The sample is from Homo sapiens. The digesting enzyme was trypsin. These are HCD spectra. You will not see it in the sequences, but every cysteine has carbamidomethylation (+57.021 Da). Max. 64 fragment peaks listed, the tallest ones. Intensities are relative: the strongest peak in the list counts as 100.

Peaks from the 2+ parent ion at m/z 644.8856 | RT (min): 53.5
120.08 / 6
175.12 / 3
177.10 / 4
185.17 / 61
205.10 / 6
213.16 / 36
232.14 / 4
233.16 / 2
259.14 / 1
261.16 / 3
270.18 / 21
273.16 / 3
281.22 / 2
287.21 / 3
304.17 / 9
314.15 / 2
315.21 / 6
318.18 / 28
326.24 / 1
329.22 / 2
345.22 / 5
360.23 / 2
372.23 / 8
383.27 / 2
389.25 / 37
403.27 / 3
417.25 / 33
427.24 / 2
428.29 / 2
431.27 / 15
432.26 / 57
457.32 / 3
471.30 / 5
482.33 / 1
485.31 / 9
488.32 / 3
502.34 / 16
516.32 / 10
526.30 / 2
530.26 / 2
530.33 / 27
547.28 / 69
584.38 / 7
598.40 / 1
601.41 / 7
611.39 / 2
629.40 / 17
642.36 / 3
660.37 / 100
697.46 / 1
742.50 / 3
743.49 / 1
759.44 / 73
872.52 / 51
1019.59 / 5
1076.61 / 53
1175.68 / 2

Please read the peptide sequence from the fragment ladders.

Precursor m/z = 644.8856, charge = 2+, neutral mass = 1287.757 Da.

y ions in order from the C-terminus, measured from water plus a proton (19.018):
y1 175.12: +156.10 = R
y2 232.14: +57.02 = G
y3 345.22: +113.08 = L/I
y4 432.26: +87.04 = S
y5 547.28: +115.02 = a mass that would fit D
y6 660.37: +113.09 = L/I
y7 759.44: +99.07 = V
y8 872.52: +113.08 = L/I
y9 1019.59: +147.07 = F
y10 1076.61: +57.02 = G
y11 1175.68: +99.07 = V
Step from the last y ion to MH+: 113.08 = L/I

From the N-terminus, the b series, with one proton (1.007) as its origin:
b2 213.16: +212.15 = a gap consistent with L/I + V
b3 270.18: +57.02 = G
b4 417.25: +147.07 = F
b5 530.33: +113.08 = L/I
b6 629.40: +99.07 = V

So far the sequence reads LVGFLVL{115.02}SLGR, with masses in place of the unread parts. I and L are not distinguished.

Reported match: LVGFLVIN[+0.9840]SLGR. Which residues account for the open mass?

N[+0.9840] accounts for the 115.02 gap (calc. 115.027).
Calculated mass 1287.755 Da; observed 1287.757 Da.

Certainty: firm, 99%
Labelled peaks: {"660.37": "y6", "759.44": "y7", "547.28": "y5", "185.17": "a2", "432.26": "y4", "1076.61": "y10", "872.52": "y8", "389.25": "a4", "213.16": "b2", "417.25": "b4", "318.18": "int GFL", "530.33": "b5", "270.18": "b3", "629.40": "b6", "502.34": "a5", "304.17": "int VGF", "601.41": "a6", "205.10": "int GF", "120.08": "Imm-F", "1019.59": "y9", "345.22": "y3", "232.14": "y2", "177.10": "int GF-28", "175.12": "y1", "642.36": "y6-18", "261.16": "int FL", "233.16": "int FL-28", "530.26": "y5-17", "611.39": "b6-18", "360.23": "int FLV", "1175.68": "y11", "326.24": "int LVI"}